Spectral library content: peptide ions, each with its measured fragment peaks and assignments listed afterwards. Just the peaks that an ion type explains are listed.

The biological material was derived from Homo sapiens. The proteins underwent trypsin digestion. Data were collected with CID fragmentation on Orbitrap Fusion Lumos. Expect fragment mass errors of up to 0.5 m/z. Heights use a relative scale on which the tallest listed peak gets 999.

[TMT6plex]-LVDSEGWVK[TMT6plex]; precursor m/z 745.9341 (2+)
315.30(94) a(1)
343.28(207) b(1)
376.29(242) y(1)
414.32(37) a(2)
442.33(155) b(2)
475.35(164) y(2)
557.34(943) b(3)
558.43(82) b(3) M+1
644.40(93) b(4)
661.41(87) y(3)
718.43(312) y(4)
719.39(53) y(4) M+1
737.03(188) precursor-H2O^2
773.42(212) b(5)
774.48(27) b(5) M+1
830.46(114) b(6)
847.52(81) y(5)
934.66(999) y(6)
1049.81(309) y(7)
1148.83(310) y(8)
Est. probability: 0.99

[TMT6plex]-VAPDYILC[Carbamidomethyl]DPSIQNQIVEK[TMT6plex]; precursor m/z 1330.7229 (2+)
400.26(54) b(2)
505.28(78) y(2)
604.30(119) y(3)
612.32(335) b(4)
613.37(72) b(4) M+1
717.40(68) y(4)
775.48(123) b(5)
887.12(58) y(13)^2
888.27(173) b(6)
889.38(104) b(6) M+1
1001.53(129) b(7)
1070.46(58) y(7)-NH3
1087.72(128) y(7)
1088.57(60) y(7) M+1
1161.58(67) b(8)
1276.62(803) b(9)
1384.75(999) y(10)
1659.78(121) y(12)
1660.85(132) y(12) M+1
Est. probability: 0.99

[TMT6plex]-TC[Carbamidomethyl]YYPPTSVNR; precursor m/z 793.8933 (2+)
303.28(101) a(1)
331.20(122) b(1)
491.25(262) b(2)
626.26(264) a(3)
654.26(560) b(3)
673.35(108) y(6)
753.31(210) y(7)-NH3
770.47(999) y(7)
817.31(812) b(4)
933.45(246) y(8)
1096.50(95) y(9)
1256.57(116) y(10)
Est. probability: 0.99